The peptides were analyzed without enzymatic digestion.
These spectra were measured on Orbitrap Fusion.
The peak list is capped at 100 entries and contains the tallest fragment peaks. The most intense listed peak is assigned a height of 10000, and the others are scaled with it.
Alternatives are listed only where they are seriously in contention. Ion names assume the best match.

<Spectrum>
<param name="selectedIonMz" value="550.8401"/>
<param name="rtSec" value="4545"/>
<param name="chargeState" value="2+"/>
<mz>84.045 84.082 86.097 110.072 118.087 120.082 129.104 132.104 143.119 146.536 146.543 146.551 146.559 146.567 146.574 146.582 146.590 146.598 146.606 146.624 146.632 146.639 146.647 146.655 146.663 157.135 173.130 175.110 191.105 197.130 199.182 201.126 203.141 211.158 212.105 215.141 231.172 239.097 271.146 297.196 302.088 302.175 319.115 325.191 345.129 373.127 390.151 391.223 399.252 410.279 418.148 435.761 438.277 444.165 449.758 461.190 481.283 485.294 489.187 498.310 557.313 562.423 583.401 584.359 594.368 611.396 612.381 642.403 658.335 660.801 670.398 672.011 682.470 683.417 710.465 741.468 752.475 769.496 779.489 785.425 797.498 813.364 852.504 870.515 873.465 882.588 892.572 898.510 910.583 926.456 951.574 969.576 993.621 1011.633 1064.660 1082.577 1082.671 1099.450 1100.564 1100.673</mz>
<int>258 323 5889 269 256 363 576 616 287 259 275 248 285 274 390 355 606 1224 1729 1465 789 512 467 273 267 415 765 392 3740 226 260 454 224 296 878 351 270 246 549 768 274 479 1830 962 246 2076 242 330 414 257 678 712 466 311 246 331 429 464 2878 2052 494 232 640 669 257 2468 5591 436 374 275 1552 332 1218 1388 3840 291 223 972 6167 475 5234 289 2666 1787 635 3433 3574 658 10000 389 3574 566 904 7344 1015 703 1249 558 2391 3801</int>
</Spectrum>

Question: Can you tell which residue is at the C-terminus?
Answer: The residue is alanine (A).

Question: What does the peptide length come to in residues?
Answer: It has 10 residues.

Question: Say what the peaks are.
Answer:
| m/z | ion |
|---|---|
| 84.045 | imm E-H2O |
| 86.097 | imm L/I |
| 173.130 | int(SI-CO) |
| 191.105 | y(2) |
| 197.130 | int(IT-H2O) |
| 201.126 | int(SI) |
| 215.141 | int(IT) |
| 297.196 | b(5)-H2O++ |
| 302.175 | int(SIT) |
| 391.223 | y(4) |
| 399.252 | b(7)++ |
| 481.283 | b(4)-NH3 |
| 498.310 | b(4) |
| 583.401 | a(5) |
| 594.368 | b(5)-NH3 |
| 611.396 | b(5) |
| 682.470 | a(6) |
| 710.465 | b(6) |
| 779.489 | b(7)-H2O |
| 797.498 | b(7) |
| 882.588 | a(8) |
| 892.572 | b(8)-H2O |
| 910.583 | b(8) |
| 993.621 | b(9)-H2O |
| 1011.633 | b(9) |

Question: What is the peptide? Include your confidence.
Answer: RVLELVSITA (0.99)

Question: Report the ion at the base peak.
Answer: The ion b(8) gives the peak at m/z 910.583; it corresponds to the first 8 residues (RVLELVSI), charge 1+.

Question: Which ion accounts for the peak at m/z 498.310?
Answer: The m/z 498.310 peak is b(4), meaning the first 4 residues (RVLE), charge 1+.

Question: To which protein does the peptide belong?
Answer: Serine hydroxymethyltransferase, mitochondrial (SHMT2, P34897), residues 398 to 407.

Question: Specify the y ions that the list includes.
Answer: y2 and y4.